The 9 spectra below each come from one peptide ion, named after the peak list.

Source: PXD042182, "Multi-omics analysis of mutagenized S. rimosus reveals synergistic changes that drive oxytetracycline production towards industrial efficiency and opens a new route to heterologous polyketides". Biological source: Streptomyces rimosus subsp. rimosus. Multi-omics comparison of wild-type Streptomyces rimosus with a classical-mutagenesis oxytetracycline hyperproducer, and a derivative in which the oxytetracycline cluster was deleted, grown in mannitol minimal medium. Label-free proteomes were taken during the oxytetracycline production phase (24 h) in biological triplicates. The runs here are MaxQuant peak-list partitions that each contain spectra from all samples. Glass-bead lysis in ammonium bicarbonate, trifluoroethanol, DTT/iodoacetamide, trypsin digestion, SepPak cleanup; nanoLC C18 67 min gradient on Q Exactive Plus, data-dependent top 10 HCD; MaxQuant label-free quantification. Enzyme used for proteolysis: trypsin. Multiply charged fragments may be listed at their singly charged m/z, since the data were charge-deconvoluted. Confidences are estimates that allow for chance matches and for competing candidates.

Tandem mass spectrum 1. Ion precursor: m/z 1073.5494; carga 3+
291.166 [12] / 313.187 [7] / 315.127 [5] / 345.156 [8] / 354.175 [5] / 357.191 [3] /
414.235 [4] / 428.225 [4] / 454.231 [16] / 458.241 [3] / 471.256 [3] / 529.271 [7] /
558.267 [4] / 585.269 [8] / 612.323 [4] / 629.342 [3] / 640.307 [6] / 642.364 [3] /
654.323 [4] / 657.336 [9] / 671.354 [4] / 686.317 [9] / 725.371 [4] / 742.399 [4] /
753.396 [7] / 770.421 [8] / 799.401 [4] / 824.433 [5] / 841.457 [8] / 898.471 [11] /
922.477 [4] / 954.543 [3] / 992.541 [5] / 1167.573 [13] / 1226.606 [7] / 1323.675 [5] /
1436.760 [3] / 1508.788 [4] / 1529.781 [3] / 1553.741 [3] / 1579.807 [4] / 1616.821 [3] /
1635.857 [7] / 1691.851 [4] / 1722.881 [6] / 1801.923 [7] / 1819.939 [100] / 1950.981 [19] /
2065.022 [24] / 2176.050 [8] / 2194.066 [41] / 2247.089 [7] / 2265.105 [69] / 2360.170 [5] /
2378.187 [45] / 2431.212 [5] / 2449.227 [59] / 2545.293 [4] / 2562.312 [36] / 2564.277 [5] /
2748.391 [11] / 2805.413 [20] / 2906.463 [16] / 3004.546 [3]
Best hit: VNVTGWLALAENMPSGAALRPGDVLTMYSGK
Estimated probability: 0.99
Identified fragments:
291.166	y3
313.187	b3
345.156	internal TGW
357.191	internal GWL
414.235	b4
454.231	y4
458.241	internal TGWL
471.256	b5
585.269	y5
629.342	a6
640.307	b6-NH3
657.336	b6
686.317	y6
753.396	b7-NH3
770.421	b7
799.401	y7
824.433	b8-NH3
841.457	b8
898.471	y8
954.543	b9
1167.573	y11
1323.675	y12
1436.760	y13
1635.857	y16
1722.881	y17
1801.923	y18-H2O
1819.939	y18
1950.981	y19
2065.022	y20
2176.050	y21-H2O
2194.066	y21
2247.089	y22-H2O
2265.105	y22
2360.170	y23-H2O
2378.187	y23
2431.212	y24-H2O
2449.227	y24
2545.293	y25-NH3
2562.312	y25
2748.391	y26
2805.413	y27
2906.463	y28

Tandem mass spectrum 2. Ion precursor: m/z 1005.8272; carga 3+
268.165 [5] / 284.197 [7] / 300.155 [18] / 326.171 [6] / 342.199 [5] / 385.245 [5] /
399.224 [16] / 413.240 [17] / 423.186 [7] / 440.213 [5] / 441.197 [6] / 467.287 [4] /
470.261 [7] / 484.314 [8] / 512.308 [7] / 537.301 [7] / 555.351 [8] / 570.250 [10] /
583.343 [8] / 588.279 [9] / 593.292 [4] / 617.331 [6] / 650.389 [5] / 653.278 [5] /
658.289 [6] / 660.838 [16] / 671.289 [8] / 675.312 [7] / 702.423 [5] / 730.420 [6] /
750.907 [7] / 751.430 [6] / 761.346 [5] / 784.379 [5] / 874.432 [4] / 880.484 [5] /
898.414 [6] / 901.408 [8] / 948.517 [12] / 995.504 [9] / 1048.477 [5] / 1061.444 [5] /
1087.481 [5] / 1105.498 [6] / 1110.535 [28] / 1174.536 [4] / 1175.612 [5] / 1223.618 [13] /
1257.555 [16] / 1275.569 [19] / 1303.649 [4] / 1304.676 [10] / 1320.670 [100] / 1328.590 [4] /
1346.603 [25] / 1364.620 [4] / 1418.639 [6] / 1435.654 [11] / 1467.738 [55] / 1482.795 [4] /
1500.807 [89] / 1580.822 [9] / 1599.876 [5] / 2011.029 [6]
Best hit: ATIGNMSPEFGSTAAIFPIDDETLNYLK
Estimated probability: 0.99
Identified fragments:
268.165	b3-H2O
326.171	internal PID
440.213	b5-NH3
441.197	internal PIDD
537.301	y4
588.279	b6
650.389	y5
658.289	b7-NH3
660.838	y11(2+)
671.289	internal PIDDET
675.312	b7
751.430	y6
880.484	y7
901.408	b9
995.504	y8
1048.477	b10
1087.481	b11-H2O
1105.498	b11
1110.535	y9
1223.618	y10
1275.569	b13-H2O
1303.649	y11-NH3
1320.670	y11
1346.603	b14-H2O
1364.620	b14
1435.654	b15
1467.738	y12
1580.822	y13

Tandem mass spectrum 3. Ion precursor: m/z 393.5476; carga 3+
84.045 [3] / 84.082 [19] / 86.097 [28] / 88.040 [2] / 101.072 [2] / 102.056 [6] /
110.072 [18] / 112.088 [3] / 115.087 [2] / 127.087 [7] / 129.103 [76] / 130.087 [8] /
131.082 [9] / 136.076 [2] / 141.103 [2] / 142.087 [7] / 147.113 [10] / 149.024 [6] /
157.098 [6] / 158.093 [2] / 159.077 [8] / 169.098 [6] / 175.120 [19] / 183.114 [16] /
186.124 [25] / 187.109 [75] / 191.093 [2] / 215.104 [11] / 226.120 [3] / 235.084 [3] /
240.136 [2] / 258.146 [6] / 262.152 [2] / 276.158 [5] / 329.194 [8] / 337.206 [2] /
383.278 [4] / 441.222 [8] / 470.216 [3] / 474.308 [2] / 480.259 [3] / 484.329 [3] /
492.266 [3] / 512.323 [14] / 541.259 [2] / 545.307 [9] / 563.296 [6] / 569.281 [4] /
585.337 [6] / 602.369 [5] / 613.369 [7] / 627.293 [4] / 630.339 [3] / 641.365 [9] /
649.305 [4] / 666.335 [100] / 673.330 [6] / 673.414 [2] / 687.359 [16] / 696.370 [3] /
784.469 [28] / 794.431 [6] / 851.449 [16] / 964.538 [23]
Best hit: DVLGKPQHER
Estimated probability: 0.99
Identified fragments:
84.045	imm E-H2O
84.082	imm K-NH3
86.097	imm L/I
88.040	a1
101.072	imm Q
102.056	imm E
110.072	imm H
112.088	imm R-NH3
158.093	y1-NH3
175.120	y1
186.124	internal GK
187.109	a2
215.104	b2
226.120	internal PQ
441.222	y3
569.281	y4
649.305	y5-NH3
666.335	y5
794.431	y6
851.449	y7
964.538	y8

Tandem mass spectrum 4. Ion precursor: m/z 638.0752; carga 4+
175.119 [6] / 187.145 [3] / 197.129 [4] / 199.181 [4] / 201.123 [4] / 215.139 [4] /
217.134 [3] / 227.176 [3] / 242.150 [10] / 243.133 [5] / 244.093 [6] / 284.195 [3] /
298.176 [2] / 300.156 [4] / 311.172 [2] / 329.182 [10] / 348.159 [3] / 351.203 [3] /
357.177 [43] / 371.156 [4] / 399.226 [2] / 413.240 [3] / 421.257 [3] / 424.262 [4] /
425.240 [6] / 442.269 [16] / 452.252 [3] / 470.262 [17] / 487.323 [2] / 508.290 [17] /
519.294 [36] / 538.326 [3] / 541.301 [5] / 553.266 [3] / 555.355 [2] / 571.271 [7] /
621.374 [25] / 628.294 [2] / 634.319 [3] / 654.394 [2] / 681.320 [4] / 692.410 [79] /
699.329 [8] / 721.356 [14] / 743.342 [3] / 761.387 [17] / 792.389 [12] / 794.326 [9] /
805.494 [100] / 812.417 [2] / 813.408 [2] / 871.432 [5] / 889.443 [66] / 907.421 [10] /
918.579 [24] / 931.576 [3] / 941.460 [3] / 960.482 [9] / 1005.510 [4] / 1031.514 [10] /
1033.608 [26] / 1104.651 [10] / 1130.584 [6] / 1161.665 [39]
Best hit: GALEEAGALEYTTIVAAPASDPAGFK
Estimated probability: 0.99
Identified fragments:
242.150	b3
284.195	internal IVA
311.172	internal AAPA
351.203	y3
371.156	internal PASD
519.294	y5
553.266	b6-H2O
571.271	b6
628.294	b7
634.319	y6
681.320	b8-H2O
699.329	b8
721.356	y7
792.389	y8
812.417	b9
871.432	y9-H2O
889.443	y9
941.460	b10
960.482	y10
1031.514	y11
1130.584	y12

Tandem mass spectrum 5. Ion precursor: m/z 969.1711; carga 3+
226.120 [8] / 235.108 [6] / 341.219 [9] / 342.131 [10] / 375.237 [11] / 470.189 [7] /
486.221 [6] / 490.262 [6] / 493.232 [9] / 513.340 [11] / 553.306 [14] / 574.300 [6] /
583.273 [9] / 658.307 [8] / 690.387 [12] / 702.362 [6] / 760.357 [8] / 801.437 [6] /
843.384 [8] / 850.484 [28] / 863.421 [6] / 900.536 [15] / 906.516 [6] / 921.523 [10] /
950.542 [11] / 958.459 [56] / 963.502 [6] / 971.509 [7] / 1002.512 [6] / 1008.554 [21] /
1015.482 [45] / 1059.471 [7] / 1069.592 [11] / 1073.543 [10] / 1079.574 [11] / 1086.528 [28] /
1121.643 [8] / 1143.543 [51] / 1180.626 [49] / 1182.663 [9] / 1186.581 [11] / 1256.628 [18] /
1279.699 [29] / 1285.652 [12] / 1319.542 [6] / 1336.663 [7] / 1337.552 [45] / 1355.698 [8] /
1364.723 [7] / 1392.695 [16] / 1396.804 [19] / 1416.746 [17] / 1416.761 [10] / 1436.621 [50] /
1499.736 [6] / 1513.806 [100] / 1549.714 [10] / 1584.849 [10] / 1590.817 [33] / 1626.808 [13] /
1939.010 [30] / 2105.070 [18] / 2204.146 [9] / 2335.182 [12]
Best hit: KATAQAMVNSAFTAPHVTEFITVDVTR
Estimated probability: 0.99
Identified fragments:
375.237	y3
490.262	y4
553.306	b6-H2O
690.387	y6
702.362	b7
801.437	b8
950.542	y8
963.502	precursor-NH3(3+)
1002.512	b10
1073.543	b11
1079.574	y9
1180.626	y10
1279.699	y11
1392.695	b14
1416.746	y12
1513.806	y13
1584.849	y14
1626.808	b16
2105.070	y19
2204.146	y20
2335.182	y21

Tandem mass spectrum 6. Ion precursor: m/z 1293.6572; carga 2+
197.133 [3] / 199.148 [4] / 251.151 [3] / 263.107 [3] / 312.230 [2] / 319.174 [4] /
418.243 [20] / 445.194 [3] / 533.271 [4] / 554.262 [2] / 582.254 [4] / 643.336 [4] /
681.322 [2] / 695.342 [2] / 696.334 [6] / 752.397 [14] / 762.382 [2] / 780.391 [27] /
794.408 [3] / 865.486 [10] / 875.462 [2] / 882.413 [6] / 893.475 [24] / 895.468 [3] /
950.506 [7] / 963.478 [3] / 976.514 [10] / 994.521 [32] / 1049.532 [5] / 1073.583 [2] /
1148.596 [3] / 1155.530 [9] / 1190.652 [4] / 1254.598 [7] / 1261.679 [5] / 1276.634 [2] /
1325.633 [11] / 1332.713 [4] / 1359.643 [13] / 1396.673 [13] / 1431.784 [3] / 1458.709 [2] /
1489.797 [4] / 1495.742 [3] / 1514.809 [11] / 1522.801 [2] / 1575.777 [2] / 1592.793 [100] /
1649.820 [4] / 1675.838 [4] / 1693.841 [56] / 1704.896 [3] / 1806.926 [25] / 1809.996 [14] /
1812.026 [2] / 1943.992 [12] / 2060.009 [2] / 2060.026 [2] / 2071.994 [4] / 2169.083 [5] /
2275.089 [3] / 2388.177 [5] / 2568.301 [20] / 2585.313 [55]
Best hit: VVLSEDHLTPVAAVC(+57.02)LWYDVGSR
Estimated probability: 0.99
Identified fragments:
251.151	internal HL
312.230	b3
319.174	y3
418.243	y4
445.194	internal LSED
533.271	y5
643.336	b6
696.334	y6
752.397	a7
762.382	b7-H2O
780.391	b7
865.486	a8
875.462	b8-H2O
882.413	y7
893.475	b8
976.514	b9-H2O
994.521	b9
1155.530	y9
1190.652	b11
1254.598	y10
1261.679	b12
1325.633	y11
1332.713	b13
1396.673	y12
1431.784	b14
1495.742	y13
1575.777	y14-NH3
1592.793	y14
1675.838	y15-H2O
1693.841	y15
1704.896	b16
1806.926	y16
1943.992	y17
2169.083	b19
2275.089	y20
2388.177	y21

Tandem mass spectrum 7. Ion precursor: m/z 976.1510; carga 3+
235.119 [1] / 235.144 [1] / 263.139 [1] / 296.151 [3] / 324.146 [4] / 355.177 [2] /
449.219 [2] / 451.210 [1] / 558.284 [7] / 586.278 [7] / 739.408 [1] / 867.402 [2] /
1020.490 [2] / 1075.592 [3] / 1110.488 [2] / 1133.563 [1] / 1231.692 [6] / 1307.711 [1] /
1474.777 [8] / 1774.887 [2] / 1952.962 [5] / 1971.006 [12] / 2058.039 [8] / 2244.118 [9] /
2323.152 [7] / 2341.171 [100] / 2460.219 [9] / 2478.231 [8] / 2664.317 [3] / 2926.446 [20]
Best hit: YVWHPWSPVGGADQDRPVLVSGQGYR
Estimated probability: 0.90
Identified fragments:
235.119	internal HP
235.144	a2
263.139	b2
296.151	internal WH-CO
324.146	internal WH
449.219	b3
558.284	a4
586.278	b4
1075.592	y10
1231.692	y11
1474.777	y13
1774.887	y17
1971.006	y19
2058.039	y20
2244.118	y21
2323.152	y22-H2O
2341.171	y22
2460.219	y23-H2O
2478.231	y23
2664.317	y24
2926.446	precursor

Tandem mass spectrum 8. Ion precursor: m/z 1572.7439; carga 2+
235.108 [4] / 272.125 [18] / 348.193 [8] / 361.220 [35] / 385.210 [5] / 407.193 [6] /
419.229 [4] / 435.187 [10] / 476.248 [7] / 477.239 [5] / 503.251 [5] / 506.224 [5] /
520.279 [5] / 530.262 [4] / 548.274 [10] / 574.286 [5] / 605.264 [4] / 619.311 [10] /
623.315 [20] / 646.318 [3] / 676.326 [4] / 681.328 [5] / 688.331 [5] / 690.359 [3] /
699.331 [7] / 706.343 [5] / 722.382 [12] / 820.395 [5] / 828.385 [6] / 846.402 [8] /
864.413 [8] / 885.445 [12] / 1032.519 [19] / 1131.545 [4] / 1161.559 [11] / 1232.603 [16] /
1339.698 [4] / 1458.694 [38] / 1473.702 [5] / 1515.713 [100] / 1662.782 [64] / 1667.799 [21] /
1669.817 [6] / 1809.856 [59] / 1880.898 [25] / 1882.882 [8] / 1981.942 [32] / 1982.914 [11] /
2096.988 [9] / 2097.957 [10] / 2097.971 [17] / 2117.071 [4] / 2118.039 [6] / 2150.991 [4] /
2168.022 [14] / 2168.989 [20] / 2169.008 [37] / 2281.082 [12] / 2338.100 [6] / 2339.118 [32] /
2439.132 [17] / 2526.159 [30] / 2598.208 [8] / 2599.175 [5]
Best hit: AEAYLASTGIADTAFFGPEAEFYVFDSVR
Estimated probability: 0.99
Identified fragments:
235.108	internal AY
272.125	b3
348.193	internal AYL
361.220	y3
407.193	a4
419.229	internal AYLA
435.187	b4
476.248	y4
477.239	internal EAYL
520.279	a5
530.262	b5-H2O
548.274	b5
619.311	b6
623.315	y5
688.331	b7-H2O
706.343	b7
722.382	y6
846.402	b9-H2O
864.413	b9
885.445	y7
1032.519	y8
1161.559	y9
1232.603	y10
1458.694	y12
1515.713	y13
1662.782	y14
1809.856	y15
1880.898	y16
1981.942	y17
2096.988	y18
2150.991	y19-NH3
2168.022	y19
2281.082	y20
2338.100	y21
2439.132	y22
2526.159	y23

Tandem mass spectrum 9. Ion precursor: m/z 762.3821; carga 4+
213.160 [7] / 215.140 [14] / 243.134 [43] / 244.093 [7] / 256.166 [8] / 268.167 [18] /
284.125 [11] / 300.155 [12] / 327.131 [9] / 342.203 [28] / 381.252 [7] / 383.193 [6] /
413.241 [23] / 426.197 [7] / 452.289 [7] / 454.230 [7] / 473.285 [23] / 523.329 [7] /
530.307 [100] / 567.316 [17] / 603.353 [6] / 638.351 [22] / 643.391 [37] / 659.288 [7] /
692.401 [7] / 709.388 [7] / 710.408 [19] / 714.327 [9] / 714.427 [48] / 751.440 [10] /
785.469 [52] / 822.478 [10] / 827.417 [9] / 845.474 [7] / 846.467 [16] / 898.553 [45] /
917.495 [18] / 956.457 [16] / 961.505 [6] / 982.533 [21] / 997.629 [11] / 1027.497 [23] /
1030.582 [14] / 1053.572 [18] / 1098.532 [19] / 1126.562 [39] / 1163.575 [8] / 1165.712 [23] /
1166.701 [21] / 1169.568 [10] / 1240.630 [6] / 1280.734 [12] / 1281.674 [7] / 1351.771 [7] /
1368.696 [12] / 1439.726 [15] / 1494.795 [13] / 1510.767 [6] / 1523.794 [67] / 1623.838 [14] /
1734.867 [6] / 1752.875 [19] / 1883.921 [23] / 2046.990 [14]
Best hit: DGATVLLTTQYMEEAEQLAHELTVIDR
Estimated probability: 0.90
Identified fragments:
244.093	b3
327.131	b4-H2O
426.197	b5-H2O
603.353	y5
845.474	y7
982.533	y8
1053.572	y9
1494.795	y13
1623.838	y14
1734.867	y15-H2O
1752.875	y15
1883.921	y16
2046.990	y17